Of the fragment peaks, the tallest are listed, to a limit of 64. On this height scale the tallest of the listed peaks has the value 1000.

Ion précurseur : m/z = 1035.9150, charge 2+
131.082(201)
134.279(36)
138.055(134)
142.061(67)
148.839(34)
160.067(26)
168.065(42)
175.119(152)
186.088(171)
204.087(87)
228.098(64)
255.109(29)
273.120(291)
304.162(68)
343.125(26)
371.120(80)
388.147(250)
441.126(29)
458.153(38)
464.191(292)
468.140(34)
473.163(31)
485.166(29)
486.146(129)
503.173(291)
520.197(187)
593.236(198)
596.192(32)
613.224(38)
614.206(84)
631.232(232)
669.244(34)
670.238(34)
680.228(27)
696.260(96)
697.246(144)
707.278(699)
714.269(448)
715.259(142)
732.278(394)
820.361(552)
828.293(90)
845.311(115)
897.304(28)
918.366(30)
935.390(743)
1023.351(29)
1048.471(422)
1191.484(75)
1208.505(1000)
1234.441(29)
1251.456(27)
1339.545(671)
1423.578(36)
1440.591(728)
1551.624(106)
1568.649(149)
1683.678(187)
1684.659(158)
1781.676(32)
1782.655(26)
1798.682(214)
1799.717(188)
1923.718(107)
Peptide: (+57.02)-TNDDQTMC(+57.02)LDINEC(+57.02)ER [very low]
Observed mass: 2069.815 Da
Ions assigned: 131.082: a1, 175.119: y1, 255.109: b2-H2O, 273.120: b2, 304.162: y2, 371.120: b3-NH3, 388.147: b3, 464.191: y3, 473.163: int(NDDQ), 485.166: b4-H2O, 486.146: b4-NH3, 503.173: b4, 593.236: y4, 613.224: b5-H2O, 614.206: b5-NH3, 631.232: b5, 707.278: y5, 714.269: b6-H2O, 715.259: b6-NH3, 732.278: b6, 820.361: y6, 845.311: b7-H2O, 918.366: y7-NH3, 935.390: y7, 1023.351: b8, 1048.471: y8, 1191.484: y9-NH3, 1208.505: y9, 1234.441: b10-NH3, 1251.456: b10, 1339.545: y10, 1423.578: y11-NH3, 1440.591: y11, 1551.624: y12-NH3, 1568.649: y12, 1683.678: y13, 1781.676: y14-NH3

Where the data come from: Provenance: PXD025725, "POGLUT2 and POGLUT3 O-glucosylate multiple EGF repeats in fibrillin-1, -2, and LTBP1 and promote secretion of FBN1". Species of origin: Homo sapiens. Sample conditions: strain: HEK293T; material: recombinant protein purified from conditioned medium; genotype: wild type; protein: FBN1 C-terminal fragment. The peptides result from digestion with trypsin. Precursors were fragmented using HCD; instrument: Q Exactive.